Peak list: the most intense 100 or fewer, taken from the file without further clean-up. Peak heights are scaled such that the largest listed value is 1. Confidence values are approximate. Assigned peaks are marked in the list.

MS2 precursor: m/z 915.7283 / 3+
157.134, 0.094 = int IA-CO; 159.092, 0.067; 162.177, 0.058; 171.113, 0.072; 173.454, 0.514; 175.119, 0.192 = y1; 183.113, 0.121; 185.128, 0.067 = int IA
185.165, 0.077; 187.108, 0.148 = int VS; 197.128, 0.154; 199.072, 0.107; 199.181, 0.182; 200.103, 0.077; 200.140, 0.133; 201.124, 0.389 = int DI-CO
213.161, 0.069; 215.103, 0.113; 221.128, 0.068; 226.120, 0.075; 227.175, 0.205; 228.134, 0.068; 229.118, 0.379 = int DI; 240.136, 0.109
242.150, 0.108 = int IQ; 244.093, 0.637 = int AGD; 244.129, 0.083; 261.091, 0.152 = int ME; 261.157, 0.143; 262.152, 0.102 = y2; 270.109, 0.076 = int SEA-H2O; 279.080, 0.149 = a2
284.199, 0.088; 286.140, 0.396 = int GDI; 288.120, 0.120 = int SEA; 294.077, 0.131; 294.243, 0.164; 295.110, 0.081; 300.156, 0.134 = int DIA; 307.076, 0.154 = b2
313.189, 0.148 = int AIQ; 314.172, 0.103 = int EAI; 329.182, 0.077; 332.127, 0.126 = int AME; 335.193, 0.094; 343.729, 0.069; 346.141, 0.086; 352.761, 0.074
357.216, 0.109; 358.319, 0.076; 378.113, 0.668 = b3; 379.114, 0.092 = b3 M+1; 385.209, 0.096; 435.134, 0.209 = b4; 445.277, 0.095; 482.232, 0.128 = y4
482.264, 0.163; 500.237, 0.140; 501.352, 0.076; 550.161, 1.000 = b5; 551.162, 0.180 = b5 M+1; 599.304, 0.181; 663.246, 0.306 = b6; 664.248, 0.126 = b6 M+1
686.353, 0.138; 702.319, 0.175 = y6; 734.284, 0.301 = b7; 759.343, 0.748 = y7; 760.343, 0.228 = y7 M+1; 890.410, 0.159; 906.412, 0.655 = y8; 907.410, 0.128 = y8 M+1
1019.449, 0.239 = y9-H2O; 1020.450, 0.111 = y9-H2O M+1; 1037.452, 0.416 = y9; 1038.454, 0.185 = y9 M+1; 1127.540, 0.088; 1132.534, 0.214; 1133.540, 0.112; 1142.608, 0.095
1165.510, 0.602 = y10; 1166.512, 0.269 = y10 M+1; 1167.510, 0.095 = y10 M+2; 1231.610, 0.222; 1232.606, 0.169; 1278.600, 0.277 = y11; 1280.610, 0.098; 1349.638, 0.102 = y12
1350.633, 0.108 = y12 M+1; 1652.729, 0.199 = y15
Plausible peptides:
- C[Pyro-carbamidomethyl]YAGDIAMEVSSEAIQMFGGYGYSR	0.75
- something unlisted	0.25

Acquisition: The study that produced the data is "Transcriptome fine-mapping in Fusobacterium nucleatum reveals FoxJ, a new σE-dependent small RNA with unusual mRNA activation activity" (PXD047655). The analysed material came from Fusobacterium nucleatum subsp. nucleatum ATCC 23726. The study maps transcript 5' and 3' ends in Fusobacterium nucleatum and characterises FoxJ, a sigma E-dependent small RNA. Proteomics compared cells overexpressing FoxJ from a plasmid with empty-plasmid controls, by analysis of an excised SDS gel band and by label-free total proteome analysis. Experimental condition: strain: ATCC 23726; material: cells; genome: NZ_CP028109.1. Protein cleavage by trypsin. How were the spectra acquired? On Orbitrap Fusion, using HCD.